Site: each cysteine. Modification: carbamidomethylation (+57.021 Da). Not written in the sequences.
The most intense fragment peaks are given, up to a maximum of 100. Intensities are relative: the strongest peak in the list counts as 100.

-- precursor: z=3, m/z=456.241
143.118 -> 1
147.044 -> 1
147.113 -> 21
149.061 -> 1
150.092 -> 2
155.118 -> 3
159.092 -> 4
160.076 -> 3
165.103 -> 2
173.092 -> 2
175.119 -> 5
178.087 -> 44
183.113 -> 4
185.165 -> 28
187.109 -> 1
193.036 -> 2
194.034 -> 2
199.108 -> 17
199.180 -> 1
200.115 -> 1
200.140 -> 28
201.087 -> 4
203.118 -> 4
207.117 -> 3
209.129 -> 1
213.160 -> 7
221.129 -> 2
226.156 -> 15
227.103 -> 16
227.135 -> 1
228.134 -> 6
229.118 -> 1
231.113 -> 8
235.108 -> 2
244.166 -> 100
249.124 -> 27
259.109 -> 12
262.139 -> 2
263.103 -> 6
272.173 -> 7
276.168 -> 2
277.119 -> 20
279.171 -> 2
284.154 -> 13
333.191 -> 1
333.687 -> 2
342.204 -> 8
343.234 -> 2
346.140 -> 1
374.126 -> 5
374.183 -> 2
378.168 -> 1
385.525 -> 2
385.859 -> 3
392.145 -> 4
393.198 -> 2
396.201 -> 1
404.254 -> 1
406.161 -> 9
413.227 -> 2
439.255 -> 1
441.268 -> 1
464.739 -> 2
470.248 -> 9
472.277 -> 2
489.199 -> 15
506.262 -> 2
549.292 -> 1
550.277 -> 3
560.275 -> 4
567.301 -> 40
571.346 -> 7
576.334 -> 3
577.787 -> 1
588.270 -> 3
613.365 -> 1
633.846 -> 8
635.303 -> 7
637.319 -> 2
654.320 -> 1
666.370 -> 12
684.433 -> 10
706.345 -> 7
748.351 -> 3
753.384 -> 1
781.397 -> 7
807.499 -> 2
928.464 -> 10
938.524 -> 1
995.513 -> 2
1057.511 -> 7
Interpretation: VIPEFDVPGHTR 99%
Molecular formula: C62H95N17O18
Share of listed intensity explained: 28%
Marked peaks: {"175.119": "y1", "185.165": "a2", "207.117": "y3(2+)", "213.160": "b2", "276.168": "y2", "284.154": "y5(2+)", "333.687": "y6(2+)", "385.525": "y10(3+)", "385.859": "y10(3+) 13C", "392.145": "internal-EFD", "396.201": "y3-NH3", "413.227": "y3", "439.255": "b4", "464.739": "y8(2+)", "470.248": "y4", "489.199": "internal-PEFD", "549.292": "y5-H2O", "550.277": "y5-NH3", "567.301": "y5", "577.787": "y10(2+)", "588.270": "internal-PEFDV", "666.370": "y6", "781.397": "y7", "928.464": "y8", "1057.511": "y9"}

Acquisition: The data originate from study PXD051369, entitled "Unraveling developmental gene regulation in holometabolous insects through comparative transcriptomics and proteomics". Species sampled: Bombyx mori. Recorded for this sample: material: whole animal; time: pupa, day 3 post-pupation; stage: pupa. The protein sample was treated with trypsin for digestion. Instrument: Orbitrap Exploris 480, HCD.